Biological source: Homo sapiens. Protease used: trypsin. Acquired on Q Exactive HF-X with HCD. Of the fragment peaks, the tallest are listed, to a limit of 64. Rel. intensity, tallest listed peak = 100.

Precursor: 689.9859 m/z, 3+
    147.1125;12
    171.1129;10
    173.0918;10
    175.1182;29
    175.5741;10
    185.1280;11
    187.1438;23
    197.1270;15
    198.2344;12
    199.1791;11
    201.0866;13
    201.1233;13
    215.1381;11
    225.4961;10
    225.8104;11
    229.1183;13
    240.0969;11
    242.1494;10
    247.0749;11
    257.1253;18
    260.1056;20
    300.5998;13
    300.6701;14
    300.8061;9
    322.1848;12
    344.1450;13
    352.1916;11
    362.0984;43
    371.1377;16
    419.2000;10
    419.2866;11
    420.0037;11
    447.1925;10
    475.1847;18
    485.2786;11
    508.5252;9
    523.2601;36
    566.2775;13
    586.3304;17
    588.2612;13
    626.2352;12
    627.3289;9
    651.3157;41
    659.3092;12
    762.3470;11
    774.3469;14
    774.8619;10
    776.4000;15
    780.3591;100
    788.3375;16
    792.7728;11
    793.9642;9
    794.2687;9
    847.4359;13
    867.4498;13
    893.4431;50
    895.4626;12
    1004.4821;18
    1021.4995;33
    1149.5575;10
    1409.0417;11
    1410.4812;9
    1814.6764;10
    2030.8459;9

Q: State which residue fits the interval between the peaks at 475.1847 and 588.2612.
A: For a gap of 113.0765, the match is leucine or isoleucine (L/I), with residue mass 113.0841.

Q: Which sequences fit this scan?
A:
1) MDDLLAEMQQIEQSNFR (99%)

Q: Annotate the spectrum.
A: y(1)+ 175.12, y(2)+ 322.18, y(4)+ 523.26, y(5)+ 651.32, y(6)+ 780.36, y(7)+ 893.44, y(8)+ 1021.50, y(9)+ 1149.56, b(2)+ 247.07, b(3)+ 362.10, b(4)+ 475.18, b(5)+ 588.26, b(6)+ 659.31, b(7)+ 788.34, y(3)-NH3+ 419.20, y(6)-H2O+ 762.35, y(8)-NH3+ 1004.48, y(9)-H2O++ 566.28, internal-AE-CO 173.09, internal-LA 185.13, internal-AE 201.09, internal-DL-CO 201.12, internal-DL 229.12, internal-QI 242.15, internal-QQ 257.13, internal-MQ 260.11, internal-DDL 344.15

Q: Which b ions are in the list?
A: b2, b3, b4, b5, b6 and b7.

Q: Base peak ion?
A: What appears at m/z 780.3591 is y(6)+, namely the last 6 residues (EQSNFR), charge 1+.

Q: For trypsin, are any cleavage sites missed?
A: Zero.